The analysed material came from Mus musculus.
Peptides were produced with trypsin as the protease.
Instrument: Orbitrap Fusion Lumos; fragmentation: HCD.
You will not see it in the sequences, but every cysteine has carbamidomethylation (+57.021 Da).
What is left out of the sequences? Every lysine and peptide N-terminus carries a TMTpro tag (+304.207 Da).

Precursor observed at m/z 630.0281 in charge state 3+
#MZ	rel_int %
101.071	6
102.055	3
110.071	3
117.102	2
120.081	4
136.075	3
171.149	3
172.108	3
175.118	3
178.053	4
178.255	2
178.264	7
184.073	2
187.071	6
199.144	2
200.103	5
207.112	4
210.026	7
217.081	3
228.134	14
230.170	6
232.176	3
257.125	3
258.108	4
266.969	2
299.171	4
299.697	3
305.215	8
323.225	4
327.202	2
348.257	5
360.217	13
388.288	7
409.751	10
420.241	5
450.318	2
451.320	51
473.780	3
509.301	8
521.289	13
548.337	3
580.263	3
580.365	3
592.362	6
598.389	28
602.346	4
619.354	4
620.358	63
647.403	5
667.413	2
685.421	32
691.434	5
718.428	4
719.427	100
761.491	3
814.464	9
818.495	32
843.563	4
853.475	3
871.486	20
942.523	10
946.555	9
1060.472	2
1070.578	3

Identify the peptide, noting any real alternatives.
DTVVVQAGESFK (prob. 99%)

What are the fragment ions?
Q immonium = 101.071, E immonium = 102.055, F immonium = 120.081, int VV-CO = 171.149, int QA-CO = 172.108, int GE = 187.071, int VV = 199.144, int QA = 200.103, int ES = 217.081, int VQ = 228.134, int QAG = 257.125, int AGE = 258.108, int VQA = 299.171, y2++ = 299.697, cleaved tag = 305.215, int VVQ = 327.202, b1 = 420.241, y1 = 451.320, b2 = 521.289, a3 = 592.362, y2 = 598.389, b3-H2O = 602.346, b3 = 620.358, y3-H2O = 667.413, y3 = 685.421, a4 = 691.434, b4 = 719.427, y4 = 814.464, b5 = 818.495, y5-H2O = 853.475, y5 = 871.486, y6 = 942.523, b6 = 946.555, y7 = 1070.578

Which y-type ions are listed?
y1, y2, y3, y4, y5, y6 and y7.